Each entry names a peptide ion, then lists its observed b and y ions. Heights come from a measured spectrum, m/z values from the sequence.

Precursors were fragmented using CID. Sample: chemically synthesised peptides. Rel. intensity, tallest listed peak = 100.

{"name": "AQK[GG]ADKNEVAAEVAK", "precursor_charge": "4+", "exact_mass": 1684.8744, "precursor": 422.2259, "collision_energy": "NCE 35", "peak_list": [[147.113, 2.0, "y1"], [200.103, 4.0, "b2"], [218.150, 2.0, "y2"], [221.624, 3.0, "b3^2+"], [257.143, 2.0, "b4^2+"], [259.153, 11.0, "y5^2+"], [294.671, 23.0, "y6^2+"], [314.656, 2.0, "b5^2+"], [317.218, 11.0, "y3"], [333.833, 9.0, "b8^3+"], [344.205, 2.0, "y7^2+"], [353.533, 1.0, "y10^3+"], [366.856, 45.0, "b9^3+"], [378.704, 2.0, "b6^2+"], [390.535, 37.0, "b10^3+"], [391.875, 1.0, "y11^3+"], [408.727, 17.0, "y8^2+"], [414.214, 12.0, "b11^3+"], [415.554, 6.0, "y12^3+"], [435.725, 3.0, "b7^2+"], [442.241, 2.0, "b3"], [446.261, 18.0, "y4"], [457.228, 5.0, "b12^3+"], [465.748, 2.0, "y9^2+"], [490.251, 3.0, "b13^3+"], [496.267, 11.0, "y13^3+"], [500.246, 99.0, "b8^2+"], [513.278, 5.0, "b4"], [513.930, 2.0, "b14^3+"], [517.298, 35.0, "y5"], [538.953, 2.0, "y14^3+"], [549.781, 56.0, "b9^2+"], [585.299, 31.0, "b10^2+"], [587.309, 4.0, "y11^2+"], [588.335, 100.0, "y6"], [620.818, 5.0, "b11^2+"], [622.828, 4.0, "y12^2+"], [628.305, 3.0, "b5"], [685.339, 4.0, "b12^2+"], [734.873, 1.0, "b13^2+"]]}

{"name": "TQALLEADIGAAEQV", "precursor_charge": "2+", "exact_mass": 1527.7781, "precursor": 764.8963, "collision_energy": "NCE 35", "peak_list": [[230.114, 2.0, "b2"], [246.145, 11.0, "y2"], [301.151, 6.0, "b3"], [375.187, 10.0, "y3"], [414.235, 16.0, "b4"], [446.225, 16.0, "y4"], [517.262, 10.0, "y5"], [527.319, 21.0, "b5"], [574.283, 74.0, "y6"], [656.361, 69.0, "b6"], [687.367, 28.0, "y7"], [727.398, 54.0, "b7"], [802.394, 45.0, "y8"], [842.425, 28.0, "b8"], [873.431, 73.0, "y9"], [955.509, 100.0, "b9"], [1002.474, 47.0, "y10"], [1012.531, 14.0, "b10"], [1083.568, 52.0, "b11"], [1115.558, 21.0, "y11"], [1154.605, 40.0, "b12"], [1228.642, 5.0, "y12"], [1283.648, 29.0, "b13"], [1299.679, 2.0, "y13"]]}

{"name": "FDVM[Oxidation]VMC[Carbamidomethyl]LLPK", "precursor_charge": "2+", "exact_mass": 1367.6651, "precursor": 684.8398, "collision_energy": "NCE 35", "peak_list": [[244.166, 49.0, "y2"], [263.103, 7.0, "b2"], [357.250, 24.0, "y3"], [362.171, 10.0, "b3"], [470.334, 8.0, "y4"], [504.258, 5.0, "y8^2+"], [509.206, 19.0, "b4"], [553.792, 58.0, "y9^2+"], [608.275, 30.0, "b5"], [630.364, 35.0, "y5"], [739.315, 16.0, "b6"], [761.405, 63.0, "y6"], [860.473, 45.0, "y7"], [899.346, 5.0, "b7"], [1007.509, 45.0, "y8"], [1012.430, 24.0, "b8"], [1106.577, 8.0, "y9"], [1125.514, 100.0, "b9"], [1221.604, 3.0, "y10"], [1222.567, 5.0, "b10"]]}

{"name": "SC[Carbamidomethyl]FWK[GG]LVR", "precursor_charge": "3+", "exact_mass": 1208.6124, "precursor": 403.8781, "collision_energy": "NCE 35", "peak_list": [[175.119, 12.0, "y1"], [194.139, 2.0, "y3^2+"], [248.070, 16.0, "b2"], [274.187, 36.0, "y2"], [315.208, 78.0, "y4^2+"], [387.271, 100.0, "y3"], [395.138, 78.0, "b3"], [412.181, 16.0, "b5^2+"], [468.723, 16.0, "b6^2+"], [481.782, 81.0, "y6^2+"], [518.258, 3.0, "b7^2+"], [561.797, 4.0, "y7^2+"], [581.218, 30.0, "b4"], [629.409, 3.0, "y4"], [823.356, 2.0, "b5"]]}

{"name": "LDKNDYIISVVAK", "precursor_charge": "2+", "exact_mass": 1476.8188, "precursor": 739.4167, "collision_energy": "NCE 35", "peak_list": [[218.150, 3.0, "y2"], [317.218, 10.0, "y3"], [357.213, 5.0, "b3"], [416.287, 4.0, "y4"], [471.256, 14.0, "b4"], [503.319, 25.0, "y5"], [504.292, 7.0, "y9^2+"], [531.777, 1.0, "b9^2+"], [586.283, 23.0, "b5"], [616.403, 33.0, "y6"], [625.361, 100.0, "y11^2+"], [630.845, 1.0, "b11^2+"], [682.875, 14.0, "y12^2+"], [729.487, 27.0, "y7"], [749.346, 6.0, "b6"], [862.430, 13.0, "b7"], [892.550, 40.0, "y8"], [975.515, 18.0, "b8"], [1007.577, 33.0, "y9"], [1062.547, 4.0, "b9"], [1121.620, 61.0, "y10"], [1161.615, 7.0, "b10"], [1249.715, 1.0, "y11"], [1260.683, 8.0, "b11"], [1331.721, 6.0, "b12"]]}

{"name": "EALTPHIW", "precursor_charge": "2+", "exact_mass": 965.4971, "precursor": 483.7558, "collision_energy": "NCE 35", "peak_list": [[201.087, 2.0, "b2"], [205.097, 2.0, "y1"], [314.171, 1.0, "b3"], [327.174, 2.0, "y5^2+"], [383.716, 3.0, "y6^2+"], [415.219, 2.0, "b4"], [455.240, 2.0, "y3"], [552.293, 100.0, "y4"], [653.341, 13.0, "y5"], [762.414, 1.0, "b7"], [766.425, 4.0, "y6"]]}

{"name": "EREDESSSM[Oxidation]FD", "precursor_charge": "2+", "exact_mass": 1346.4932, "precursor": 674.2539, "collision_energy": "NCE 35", "peak_list": [[281.113, 33.0, "y2"], [286.151, 4.0, "b2"], [373.651, 1.0, "b6^2+"], [415.194, 2.0, "b3"], [428.149, 15.0, "y3"], [460.683, 2.0, "b8^2+"], [515.181, 20.0, "y4"], [530.221, 10.0, "b4"], [534.201, 20.0, "b9^2+"], [602.213, 16.0, "y5"], [607.735, 100.0, "b10^2+"], [609.733, 5.0, "y10^2+"], [659.263, 43.0, "b5"], [689.245, 18.0, "y6"], [746.295, 23.0, "b6"], [818.287, 4.0, "y7"], [833.327, 21.0, "b7"], [920.359, 20.0, "b8"], [933.314, 1.0, "y8"], [1062.357, 8.0, "y9"], [1067.395, 83.0, "b9"]]}

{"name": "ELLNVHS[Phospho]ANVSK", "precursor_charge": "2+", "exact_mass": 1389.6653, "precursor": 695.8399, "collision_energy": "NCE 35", "peak_list": [[234.145, 46.0, "y2"], [243.134, 13.0, "b2"], [333.213, 20.0, "y3"], [343.149, 7.0, "y6^2+"], [353.698, 25.0, "b6^2+"], [356.218, 20.0, "b3"], [411.679, 9.0, "y7^2+"], [437.197, 15.0, "b7^2+"], [447.256, 23.0, "y4"], [461.213, 18.0, "y8^2+"], [470.261, 23.0, "b4"], [472.716, 14.0, "b8^2+"], [518.293, 89.0, "y5"], [569.329, 31.0, "b5"], [574.777, 100.0, "y10^2+"], [579.271, 45.0, "b10^2+"], [622.787, 19.0, "b11^2+"], [631.319, 85.0, "y11^2+"], [685.292, 51.0, "y6"], [706.388, 23.0, "b6"], [822.351, 87.0, "y7"], [873.387, 6.0, "b7"], [921.419, 36.0, "y8"], [944.424, 5.0, "b8"], [1035.462, 37.0, "y9"], [1058.467, 13.0, "b9"], [1148.546, 6.0, "y10"], [1157.535, 38.0, "b10"], [1244.567, 14.0, "b11"], [1261.630, 4.0, "y11"]]}